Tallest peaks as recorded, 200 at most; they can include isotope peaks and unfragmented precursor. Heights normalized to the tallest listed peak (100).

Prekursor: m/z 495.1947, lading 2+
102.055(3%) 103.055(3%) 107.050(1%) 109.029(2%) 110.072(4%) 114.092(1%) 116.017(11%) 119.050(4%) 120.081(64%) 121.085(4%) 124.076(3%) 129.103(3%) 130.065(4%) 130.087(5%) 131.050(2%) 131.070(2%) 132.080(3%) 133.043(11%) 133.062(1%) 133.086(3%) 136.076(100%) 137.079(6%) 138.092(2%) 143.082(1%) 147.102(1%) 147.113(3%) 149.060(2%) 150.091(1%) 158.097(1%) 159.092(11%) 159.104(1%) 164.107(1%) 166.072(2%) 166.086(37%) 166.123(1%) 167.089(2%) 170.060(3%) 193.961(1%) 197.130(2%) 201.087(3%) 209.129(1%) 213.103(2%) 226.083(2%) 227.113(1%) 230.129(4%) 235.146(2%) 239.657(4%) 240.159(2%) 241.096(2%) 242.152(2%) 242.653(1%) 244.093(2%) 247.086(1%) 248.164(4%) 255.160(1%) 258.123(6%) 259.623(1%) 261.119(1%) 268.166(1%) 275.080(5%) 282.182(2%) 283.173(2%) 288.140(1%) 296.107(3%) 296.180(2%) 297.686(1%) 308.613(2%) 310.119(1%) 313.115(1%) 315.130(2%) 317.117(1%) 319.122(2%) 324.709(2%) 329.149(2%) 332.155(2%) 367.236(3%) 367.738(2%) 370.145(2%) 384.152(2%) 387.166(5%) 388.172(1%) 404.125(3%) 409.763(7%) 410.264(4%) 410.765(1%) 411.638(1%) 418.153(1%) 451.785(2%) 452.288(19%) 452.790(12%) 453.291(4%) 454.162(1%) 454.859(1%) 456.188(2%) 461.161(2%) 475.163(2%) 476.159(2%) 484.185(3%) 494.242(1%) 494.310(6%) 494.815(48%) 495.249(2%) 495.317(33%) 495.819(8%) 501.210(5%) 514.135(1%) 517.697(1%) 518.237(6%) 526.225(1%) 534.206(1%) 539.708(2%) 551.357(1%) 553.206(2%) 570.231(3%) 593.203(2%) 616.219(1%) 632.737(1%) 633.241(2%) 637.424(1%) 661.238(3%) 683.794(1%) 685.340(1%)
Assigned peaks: y1 +F at 166.086; y2 +Y at 329.149; b2 +WA at 258.123; b3 +E at 387.166; b4 +N at 501.210; b5 +C[Carbamidomethyl] at 661.238; b4-NH3 at 484.185; a2 at 230.129; a5 at 633.241; AE internal at 201.087; EN-H2O internal at 226.083; EN internal at 244.093; NC[Carbamidomethyl]-CO internal at 247.086; NC[Carbamidomethyl] internal at 275.080; AEN internal at 315.130; ENC[Carbamidomethyl] internal at 404.125; AENC[Carbamidomethyl] internal at 475.163; immonium E at 102.055; immonium F at 120.081; immonium C(cam) at 133.043; immonium Y at 136.076; immonium W at 159.092; immonium F iso1 at 121.085; immonium Y iso1 at 137.079; y1 iso1 at 167.089; b3 iso1 at 388.172
Call: WAENC[Carbamidomethyl]YF (90%)
Formula: C46H56N10O13S
Matched intensity: 48%
Cleavages seen: 5 of 6
Order not fixed by the main ion series: W1-A2

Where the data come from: The digestion used trypsin. The peptide ions were fragmented by HCD; the mass spectrometer was Q Exactive HF.